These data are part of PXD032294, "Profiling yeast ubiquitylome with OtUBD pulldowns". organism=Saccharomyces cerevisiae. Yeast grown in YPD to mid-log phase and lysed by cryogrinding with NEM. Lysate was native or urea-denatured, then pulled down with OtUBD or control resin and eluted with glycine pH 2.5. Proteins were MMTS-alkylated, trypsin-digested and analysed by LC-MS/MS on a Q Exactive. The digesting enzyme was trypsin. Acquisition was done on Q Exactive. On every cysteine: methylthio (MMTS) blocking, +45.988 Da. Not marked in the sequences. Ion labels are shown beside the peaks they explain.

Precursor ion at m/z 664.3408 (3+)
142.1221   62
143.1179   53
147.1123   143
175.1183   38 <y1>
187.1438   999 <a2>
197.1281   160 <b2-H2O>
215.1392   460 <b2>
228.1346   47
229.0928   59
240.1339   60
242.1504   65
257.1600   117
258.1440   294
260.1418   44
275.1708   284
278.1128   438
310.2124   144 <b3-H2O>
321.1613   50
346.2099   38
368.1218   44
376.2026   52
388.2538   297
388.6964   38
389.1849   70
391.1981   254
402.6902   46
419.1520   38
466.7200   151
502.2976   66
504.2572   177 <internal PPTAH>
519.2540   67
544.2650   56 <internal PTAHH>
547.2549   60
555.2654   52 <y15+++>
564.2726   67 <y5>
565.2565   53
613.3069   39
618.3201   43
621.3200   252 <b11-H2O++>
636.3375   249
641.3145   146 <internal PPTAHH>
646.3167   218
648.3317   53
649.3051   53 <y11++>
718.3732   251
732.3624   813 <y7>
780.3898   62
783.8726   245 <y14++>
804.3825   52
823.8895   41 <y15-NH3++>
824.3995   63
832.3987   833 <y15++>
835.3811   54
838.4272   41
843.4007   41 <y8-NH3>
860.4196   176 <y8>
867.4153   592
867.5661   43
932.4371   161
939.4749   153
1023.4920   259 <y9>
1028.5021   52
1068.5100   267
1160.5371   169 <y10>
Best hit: LTIPPTAHHYQPASSSQR
P(correct): 99%
Mods: none; Theoretical neutral mass: 1990.0021 Da; Mass error: -0.8 ppm; Bonds covered: 10 of 17; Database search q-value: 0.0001; Taxon: Saccharomyces cerevisiae; Measured neutral mass: 1990.001 Da; Order not shown by the fragments: L1-T2, P5-A7, P12-A13, S14-Q17